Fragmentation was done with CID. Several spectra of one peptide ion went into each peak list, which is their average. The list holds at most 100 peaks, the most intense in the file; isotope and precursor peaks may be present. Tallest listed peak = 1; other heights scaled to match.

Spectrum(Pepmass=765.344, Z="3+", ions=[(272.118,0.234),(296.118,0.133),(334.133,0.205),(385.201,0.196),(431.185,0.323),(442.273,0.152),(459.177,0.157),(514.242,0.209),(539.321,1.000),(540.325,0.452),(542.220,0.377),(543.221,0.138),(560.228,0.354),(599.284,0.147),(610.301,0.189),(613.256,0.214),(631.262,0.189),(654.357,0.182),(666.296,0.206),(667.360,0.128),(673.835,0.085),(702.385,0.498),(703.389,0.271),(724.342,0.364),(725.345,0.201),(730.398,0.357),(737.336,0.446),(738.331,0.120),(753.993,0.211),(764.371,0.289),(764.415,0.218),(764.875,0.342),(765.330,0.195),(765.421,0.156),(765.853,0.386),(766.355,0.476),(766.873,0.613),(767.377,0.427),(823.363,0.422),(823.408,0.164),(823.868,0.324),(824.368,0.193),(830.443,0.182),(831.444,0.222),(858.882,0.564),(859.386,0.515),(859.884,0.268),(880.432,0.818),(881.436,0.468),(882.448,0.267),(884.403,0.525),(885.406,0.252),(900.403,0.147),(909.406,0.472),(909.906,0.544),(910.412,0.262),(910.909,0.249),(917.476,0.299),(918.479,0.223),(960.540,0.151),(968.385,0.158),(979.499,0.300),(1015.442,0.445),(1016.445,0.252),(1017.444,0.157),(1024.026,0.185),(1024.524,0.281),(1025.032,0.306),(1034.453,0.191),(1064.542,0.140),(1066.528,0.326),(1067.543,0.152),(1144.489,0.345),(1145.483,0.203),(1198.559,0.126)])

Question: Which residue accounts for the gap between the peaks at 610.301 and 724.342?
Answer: The distance between the peaks is 114.041, which fits the residue mass of asparagine (N), 114.043.

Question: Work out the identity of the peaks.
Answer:
ion	m/z
b(3)-H2O+	296.118
int GFE	334.133
b(4)-H2O+	459.177
b(5)-H2O+	560.228
y(11)++	599.284
y(5)+	610.301
b(6)-H2O+	631.262
y(6)+	724.342
y(6)+ iso1	725.345
y(13)++	737.336
p+++	765.330
y(15)++	823.363
y(7)+	823.408
y(15)++ iso1	823.868
y(15)++ iso2	824.368
y(16)++	858.882
y(16)++ iso1	859.386
y(16)++ iso2	859.884
y(8)+	880.432
y(8)+ iso1	881.436
y(8)+ iso2	882.448
y(17)-H2O++	900.403
y(17)++	909.406
y(17)++ iso1	909.906
y(17)++ iso2	910.412
y(17)++ iso3	910.909
b(9)+	968.385
y(9)+	979.499
y(19)++	1034.453
y(10)+	1066.528
y(10)+ iso1	1067.543

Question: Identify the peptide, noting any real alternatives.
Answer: EPSYTADGFEMSVGVNHLGHF, probability 0.99

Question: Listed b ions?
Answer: b9.

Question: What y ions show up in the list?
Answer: y5, y6, y7, y8, y9, y10, y11, y13, y15, y16, y17 and y19.

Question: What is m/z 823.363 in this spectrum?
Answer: m/z 823.363 is labelled y(15)++, which refers to the last 15 residues (DGFEMSVGVNHLGHF), charge 2+.